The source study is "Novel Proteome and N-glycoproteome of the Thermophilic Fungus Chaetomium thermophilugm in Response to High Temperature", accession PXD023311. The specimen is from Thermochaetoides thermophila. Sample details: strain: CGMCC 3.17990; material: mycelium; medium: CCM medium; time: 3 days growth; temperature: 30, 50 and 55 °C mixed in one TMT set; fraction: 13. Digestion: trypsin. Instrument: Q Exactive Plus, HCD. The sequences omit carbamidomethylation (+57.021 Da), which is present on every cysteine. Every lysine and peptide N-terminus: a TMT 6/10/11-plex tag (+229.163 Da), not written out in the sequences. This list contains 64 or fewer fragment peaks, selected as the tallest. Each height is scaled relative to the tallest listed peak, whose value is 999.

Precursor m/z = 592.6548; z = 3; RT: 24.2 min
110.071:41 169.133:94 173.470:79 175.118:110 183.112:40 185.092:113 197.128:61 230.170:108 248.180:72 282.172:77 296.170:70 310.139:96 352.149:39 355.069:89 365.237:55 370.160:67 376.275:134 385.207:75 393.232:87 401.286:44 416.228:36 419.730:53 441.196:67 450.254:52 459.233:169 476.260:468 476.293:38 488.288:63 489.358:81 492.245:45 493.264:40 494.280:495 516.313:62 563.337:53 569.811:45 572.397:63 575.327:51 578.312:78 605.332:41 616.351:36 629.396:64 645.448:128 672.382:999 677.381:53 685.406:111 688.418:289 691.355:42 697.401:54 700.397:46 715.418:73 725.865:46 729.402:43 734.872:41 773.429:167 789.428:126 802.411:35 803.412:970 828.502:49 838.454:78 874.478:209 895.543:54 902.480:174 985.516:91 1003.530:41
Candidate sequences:
#1 YTPPDVTTPVPGFR 99%
Modified residues: only the fixed ones; Elemental formula: C80[13C]4H127N18[15N]O23; Calculated monoisotopic mass: 1774.9457 Da; Matched intensity: 59%; Taxon: Chaetomium thermophilum; Order not shown by the fragments: P3-D5, P11-F13
Explained peaks:
y6+ 672.382
b5+ 803.412
b2+ 494.280
y4+ 476.260
y8+ 874.478
b6+ 902.480
y4-NH3+ 459.233
y7+ 773.429
y1+ 175.118
whole tag 230.170
int PPD 310.139
int PV-CO 169.133
b7-H2O+ 985.516
b1+ 393.232
int PV 197.128
a1+ 365.237
a3+ 563.337
y5+ 575.327
b7+ 1003.530